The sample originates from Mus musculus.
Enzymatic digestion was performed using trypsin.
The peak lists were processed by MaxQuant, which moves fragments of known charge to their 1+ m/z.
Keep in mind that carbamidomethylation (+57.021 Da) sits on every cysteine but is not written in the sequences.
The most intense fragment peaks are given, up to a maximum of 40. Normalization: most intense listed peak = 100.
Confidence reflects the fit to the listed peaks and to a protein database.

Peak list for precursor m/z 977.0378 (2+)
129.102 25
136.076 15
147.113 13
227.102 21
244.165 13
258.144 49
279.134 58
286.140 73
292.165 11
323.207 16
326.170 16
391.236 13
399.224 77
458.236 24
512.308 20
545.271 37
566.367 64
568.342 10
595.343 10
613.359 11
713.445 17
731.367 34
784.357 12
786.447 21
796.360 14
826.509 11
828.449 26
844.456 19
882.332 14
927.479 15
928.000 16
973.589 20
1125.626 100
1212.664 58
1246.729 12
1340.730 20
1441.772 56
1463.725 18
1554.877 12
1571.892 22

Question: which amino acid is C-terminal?
That is arginine (R).

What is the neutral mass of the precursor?
Neutral mass: 1952.061 Da; formula: (m/z − 1.00728) × 2.

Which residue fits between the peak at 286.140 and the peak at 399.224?
Difference 113.084, in line with leucine or isoleucine (L/I) (residue mass 113.084).

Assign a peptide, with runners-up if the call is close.
GDILLTQSPAILSVSPGER (0.99)

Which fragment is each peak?
a3 = 258.144, b3 = 286.140, b4 = 399.224, y4 = 458.236, b5 = 512.308, y5 = 545.271, b6-H2O = 595.343, b6 = 613.359, y7 = 731.367, b8 = 828.449, y8 = 844.456, y11 = 1125.626, y12 = 1212.664, y13 = 1340.730, y14 = 1441.772

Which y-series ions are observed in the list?
y4, y5, y7, y8, y11, y12, y13 and y14.

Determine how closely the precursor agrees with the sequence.
The expected m/z is 977.0362, making the error +1.6 ppm.